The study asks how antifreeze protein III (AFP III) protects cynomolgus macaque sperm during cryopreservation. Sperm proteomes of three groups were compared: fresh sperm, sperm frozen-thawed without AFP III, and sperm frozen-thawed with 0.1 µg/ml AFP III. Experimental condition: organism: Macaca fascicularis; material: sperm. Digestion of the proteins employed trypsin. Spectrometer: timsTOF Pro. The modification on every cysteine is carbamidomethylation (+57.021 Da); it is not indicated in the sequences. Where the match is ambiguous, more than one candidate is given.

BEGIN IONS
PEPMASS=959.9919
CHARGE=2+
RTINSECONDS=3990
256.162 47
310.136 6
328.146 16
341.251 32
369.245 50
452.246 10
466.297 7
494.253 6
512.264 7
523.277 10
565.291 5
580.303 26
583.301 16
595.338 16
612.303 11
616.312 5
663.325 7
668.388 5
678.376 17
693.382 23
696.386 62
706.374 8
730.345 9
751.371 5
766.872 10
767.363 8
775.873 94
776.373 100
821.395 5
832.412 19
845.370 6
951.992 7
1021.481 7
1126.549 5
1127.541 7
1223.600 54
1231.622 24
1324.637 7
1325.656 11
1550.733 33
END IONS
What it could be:
1. LAALPETPPAIDWAYYK (very strong)
Modified residues: none
Share of listed intensity explained: 77%
Observed mass: 1917.969 Da
Order taken from the database: L1-A3, P9-I11, W13-K17
Assigned peaks:
m/z 256.16: b3
m/z 310.14: int. PET-18
m/z 328.15: int. PET
m/z 341.25: a4
m/z 369.25: b4
m/z 466.30: b5
m/z 494.25: int. PPAID
m/z 595.34: b6
m/z 612.30: y10^2+
m/z 668.39: a7
m/z 678.38: b7-18
m/z 696.39: b7
m/z 730.35: y5
m/z 766.87: y13-18^2+
m/z 767.36: y13-17^2+
m/z 775.87: y13^2+
m/z 776.37: y13^2+ isotope
m/z 832.41: y14^2+
m/z 845.37: y6
m/z 1126.55: y9
m/z 1223.60: y10
m/z 1324.64: y11
m/z 1550.73: y13